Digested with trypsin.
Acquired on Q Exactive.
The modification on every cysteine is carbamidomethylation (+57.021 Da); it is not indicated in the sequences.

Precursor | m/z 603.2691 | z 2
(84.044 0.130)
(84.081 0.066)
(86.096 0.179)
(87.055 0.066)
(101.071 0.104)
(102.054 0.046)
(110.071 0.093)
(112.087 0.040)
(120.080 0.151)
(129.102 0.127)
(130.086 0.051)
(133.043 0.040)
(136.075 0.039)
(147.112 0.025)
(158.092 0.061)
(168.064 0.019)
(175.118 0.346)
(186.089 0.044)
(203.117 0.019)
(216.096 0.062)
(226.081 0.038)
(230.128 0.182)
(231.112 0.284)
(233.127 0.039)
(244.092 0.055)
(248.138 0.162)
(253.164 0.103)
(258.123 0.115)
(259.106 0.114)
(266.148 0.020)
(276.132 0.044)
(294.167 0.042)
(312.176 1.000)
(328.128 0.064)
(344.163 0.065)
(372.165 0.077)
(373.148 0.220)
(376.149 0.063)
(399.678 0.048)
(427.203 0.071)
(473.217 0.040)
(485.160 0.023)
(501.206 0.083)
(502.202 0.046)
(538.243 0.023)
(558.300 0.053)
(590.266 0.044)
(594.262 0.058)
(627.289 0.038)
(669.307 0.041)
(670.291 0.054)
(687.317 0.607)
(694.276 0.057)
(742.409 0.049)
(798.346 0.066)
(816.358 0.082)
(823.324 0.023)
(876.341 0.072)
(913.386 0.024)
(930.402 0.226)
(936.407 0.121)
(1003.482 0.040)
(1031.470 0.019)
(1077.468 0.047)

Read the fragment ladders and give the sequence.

With a charge of 2+, the precursor at m/z 603.2691 amounts to 1204.524 Da as a neutral molecule.

y series from the C-terminal end, starting value H2O + H+ (19.018):
y1 175.118: +156.100 = R
y2 312.176: +137.058 = H
y3 427.203: +115.027 = D
y4 590.266: +163.063 = Y
y5 687.317: +97.051 = P
y6 816.358: +129.041 = E
y7 930.402: +114.044 = N
y8 1077.468: +147.066 = F
How far from the last y ion to MH+? 128.06 = Q

Matched to QFNEPYDHR, 1204.526 Da calc.

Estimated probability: 99%
Peak annotations: 84.044 immonium E-H2O, 87.055 immonium N, 101.071 a(1), 102.054 immonium E, 110.071 immonium H, 112.087 immonium R-NH3, 120.080 immonium F, 136.075 immonium Y, 158.092 y(1)-NH3, 175.118 y(1), 216.096 internal NE-CO, 226.081 internal NE-H2O, 244.092 internal NE, 248.138 a(2), 258.123 b(2)-H2O, 259.106 b(2)-NH3, 276.132 b(2), 294.167 y(2)-H2O, 312.176 y(2), 344.163 y(5) 2+, 372.165 b(3)-H2O, 373.148 b(3)-NH3, 376.149 internal PYD, 399.678 y(6)-H2O 2+, 427.203 y(3), 501.206 b(4)-H2O, 590.266 y(4), 594.262 p-H2O 2+, 669.307 y(5)-H2O, 670.291 y(5)-NH3, 687.317 y(5), 798.346 y(6)-H2O, 816.358 y(6), 876.341 b(7)-H2O, 930.402 y(7), 1077.468 y(8)